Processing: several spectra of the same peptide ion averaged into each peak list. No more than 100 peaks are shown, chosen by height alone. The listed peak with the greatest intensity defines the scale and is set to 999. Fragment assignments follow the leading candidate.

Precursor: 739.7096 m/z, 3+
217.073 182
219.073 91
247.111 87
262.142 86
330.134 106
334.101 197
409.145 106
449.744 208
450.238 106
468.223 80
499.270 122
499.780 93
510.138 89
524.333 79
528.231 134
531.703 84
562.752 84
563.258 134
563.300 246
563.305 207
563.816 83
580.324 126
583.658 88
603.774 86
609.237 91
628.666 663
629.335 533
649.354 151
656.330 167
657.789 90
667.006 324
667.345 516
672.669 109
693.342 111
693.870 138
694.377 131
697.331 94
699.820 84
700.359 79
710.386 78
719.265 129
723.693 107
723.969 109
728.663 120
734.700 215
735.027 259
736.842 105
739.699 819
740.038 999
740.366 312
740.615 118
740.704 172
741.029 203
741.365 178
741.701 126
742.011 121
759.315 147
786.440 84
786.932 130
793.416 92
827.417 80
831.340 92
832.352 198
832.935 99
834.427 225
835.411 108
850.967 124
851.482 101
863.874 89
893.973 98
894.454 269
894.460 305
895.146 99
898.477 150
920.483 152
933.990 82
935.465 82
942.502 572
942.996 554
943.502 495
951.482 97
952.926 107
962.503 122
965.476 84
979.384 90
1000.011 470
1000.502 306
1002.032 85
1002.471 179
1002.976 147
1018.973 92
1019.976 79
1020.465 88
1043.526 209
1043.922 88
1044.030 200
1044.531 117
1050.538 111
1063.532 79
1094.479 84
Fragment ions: 219.07 -> b2, 262.14 -> y2, 334.10 -> b3, 468.22 -> y9^2+, 628.67 -> y18^3+, 667.01 -> y19^3+, 667.35 -> y19^3+ isotope, 693.87 -> y13^2+, 694.38 -> y13^2+ isotope, 739.70 -> prec^3+, 740.04 -> prec^3+ isotope, 740.37 -> prec^3+ 2nd isotope, 740.70 -> prec^3+ 3rd isotope, 831.34 -> b8, 893.97 -> y17^2+, 933.99 -> y18-NH3^2+, 942.50 -> y18^2+, 943.00 -> y18^2+ isotope, 943.50 -> y18^2+ 2nd isotope, 1000.01 -> y19^2+, 1000.50 -> y19^2+ isotope, 1043.53 -> y20^2+, 1044.03 -> y20^2+ isotope, 1044.53 -> y20^2+ 2nd isotope, 1063.53 -> y10
Interpretation: MSDPSEALPLLKPSASSLMDK
ID confidence: high, 90%
Other candidates: none found
PTMs: none; Molecular formula: C95H161N23O33S2; Share of listed intensity explained: 44%; Cleavages seen: 8 of 20; Residues the ladder does not order: S5-L8, P9-L11, P13-M19, D20-K21

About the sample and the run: The sample was taken from Zea mays. Fragmentation method: CID.